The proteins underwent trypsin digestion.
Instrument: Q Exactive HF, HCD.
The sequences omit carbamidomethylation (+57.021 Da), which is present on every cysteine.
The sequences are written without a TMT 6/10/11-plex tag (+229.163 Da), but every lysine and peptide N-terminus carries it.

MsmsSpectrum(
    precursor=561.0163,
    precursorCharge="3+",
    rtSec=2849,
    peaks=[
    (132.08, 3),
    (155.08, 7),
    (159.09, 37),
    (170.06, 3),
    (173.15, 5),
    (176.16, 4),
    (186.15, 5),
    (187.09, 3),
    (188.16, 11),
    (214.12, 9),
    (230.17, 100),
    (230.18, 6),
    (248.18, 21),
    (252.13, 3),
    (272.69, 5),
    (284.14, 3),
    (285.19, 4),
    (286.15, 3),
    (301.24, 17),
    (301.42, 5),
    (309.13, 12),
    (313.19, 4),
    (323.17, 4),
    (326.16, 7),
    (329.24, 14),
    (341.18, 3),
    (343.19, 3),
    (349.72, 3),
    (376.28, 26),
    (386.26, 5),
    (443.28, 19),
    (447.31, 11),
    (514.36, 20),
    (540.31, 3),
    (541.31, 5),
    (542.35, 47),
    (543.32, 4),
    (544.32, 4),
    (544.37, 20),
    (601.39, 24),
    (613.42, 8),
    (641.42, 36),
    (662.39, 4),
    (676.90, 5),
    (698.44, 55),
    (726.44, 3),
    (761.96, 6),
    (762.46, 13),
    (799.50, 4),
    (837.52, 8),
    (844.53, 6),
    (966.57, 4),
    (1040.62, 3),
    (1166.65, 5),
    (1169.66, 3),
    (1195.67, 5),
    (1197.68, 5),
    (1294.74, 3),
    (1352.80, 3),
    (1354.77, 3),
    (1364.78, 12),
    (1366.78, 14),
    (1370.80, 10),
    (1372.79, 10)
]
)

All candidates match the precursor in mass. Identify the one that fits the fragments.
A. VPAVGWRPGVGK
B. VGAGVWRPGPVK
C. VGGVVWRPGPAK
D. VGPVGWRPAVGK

(C)
b and y ion matches: 5 for A, 5 for B, 15 for C and 5 for D.

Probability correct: 99%
Peaks accounted for: 230.17 intact tag; 698.44 y5; 542.35 b4; 159.09 Imm-W; 641.42 b5; 376.28 y1; 601.39 y4; 544.37 y3; 514.36 a4; 443.28 b3; 301.24 a1; 329.24 b1; 447.31 y2; 214.12 internal GGV; 837.52 y6-NH3; 613.42 a5; 155.08 internal PG; 676.90 y11(2+); 386.26 b2; 272.69 y3(2+); 313.19 internal GGVV; 966.57 b7-NH3; 323.17 internal PGPA; 1352.80 y11; 349.72 y5(2+); 343.19 internal WR; 252.13 internal PGP; 1040.62 y7; 286.15 internal VW